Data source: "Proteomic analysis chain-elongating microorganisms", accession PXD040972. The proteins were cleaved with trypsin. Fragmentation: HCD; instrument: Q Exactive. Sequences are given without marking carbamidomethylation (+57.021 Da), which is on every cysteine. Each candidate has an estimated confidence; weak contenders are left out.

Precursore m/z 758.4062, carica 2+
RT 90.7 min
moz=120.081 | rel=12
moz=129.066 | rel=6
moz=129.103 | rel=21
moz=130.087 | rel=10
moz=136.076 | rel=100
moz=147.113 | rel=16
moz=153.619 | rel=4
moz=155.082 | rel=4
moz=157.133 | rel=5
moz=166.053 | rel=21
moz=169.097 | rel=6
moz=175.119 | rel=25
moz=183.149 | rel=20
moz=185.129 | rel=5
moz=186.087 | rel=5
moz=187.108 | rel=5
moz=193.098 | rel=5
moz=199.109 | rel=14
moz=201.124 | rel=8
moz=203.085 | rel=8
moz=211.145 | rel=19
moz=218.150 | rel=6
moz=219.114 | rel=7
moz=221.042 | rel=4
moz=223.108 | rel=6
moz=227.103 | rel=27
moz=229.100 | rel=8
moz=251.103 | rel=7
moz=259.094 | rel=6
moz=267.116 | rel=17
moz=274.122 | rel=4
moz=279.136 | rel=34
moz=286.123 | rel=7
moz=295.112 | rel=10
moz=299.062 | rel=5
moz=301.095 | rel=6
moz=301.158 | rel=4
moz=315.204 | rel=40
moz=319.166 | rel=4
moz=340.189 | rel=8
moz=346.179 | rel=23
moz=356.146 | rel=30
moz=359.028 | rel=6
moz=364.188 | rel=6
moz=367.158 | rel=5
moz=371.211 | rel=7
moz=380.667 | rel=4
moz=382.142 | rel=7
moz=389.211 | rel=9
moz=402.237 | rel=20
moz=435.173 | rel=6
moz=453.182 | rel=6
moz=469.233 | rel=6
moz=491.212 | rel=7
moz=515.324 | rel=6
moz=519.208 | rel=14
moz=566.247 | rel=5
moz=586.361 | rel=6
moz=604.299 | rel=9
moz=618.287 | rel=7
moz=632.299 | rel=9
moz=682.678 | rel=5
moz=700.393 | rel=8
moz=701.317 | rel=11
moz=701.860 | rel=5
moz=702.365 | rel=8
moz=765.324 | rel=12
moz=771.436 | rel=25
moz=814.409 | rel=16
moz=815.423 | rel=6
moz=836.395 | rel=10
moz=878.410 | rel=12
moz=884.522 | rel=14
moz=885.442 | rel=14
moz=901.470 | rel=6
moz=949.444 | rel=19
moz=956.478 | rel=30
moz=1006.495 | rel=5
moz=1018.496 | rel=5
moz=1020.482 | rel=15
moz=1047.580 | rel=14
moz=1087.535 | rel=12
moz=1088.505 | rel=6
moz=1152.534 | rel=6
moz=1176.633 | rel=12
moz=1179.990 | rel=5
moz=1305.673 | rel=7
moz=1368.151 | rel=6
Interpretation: LPEEYIANALSPAK, firm
Mods: none | Cleavages seen: 13 of 13 | Residues the ladder does not order: none
Peak labels:
* 129.103 = y1-H2O+
* 130.087 = y1-NH3+
* 136.076 = Y immonium
* 147.113 = y1+
* 183.149 = a2+
* 201.124 = y2-NH3+
* 211.145 = b2+
* 218.150 = y2+
* 315.204 = y3+
* 340.189 = b3+
* 356.146 = internal PEE
* 402.237 = y4+
* 469.233 = b4+
* 515.324 = y5+
* 519.208 = internal PEEY
* 586.361 = y6+
* 604.299 = a5+
* 632.299 = b5+
* 700.393 = y7+
* 701.860 = y13++
* 702.365 = y13++ M+1
* 771.436 = y8+
* 884.522 = y9+
* 1047.580 = y10+
* 1176.633 = y11+
* 1305.673 = y12+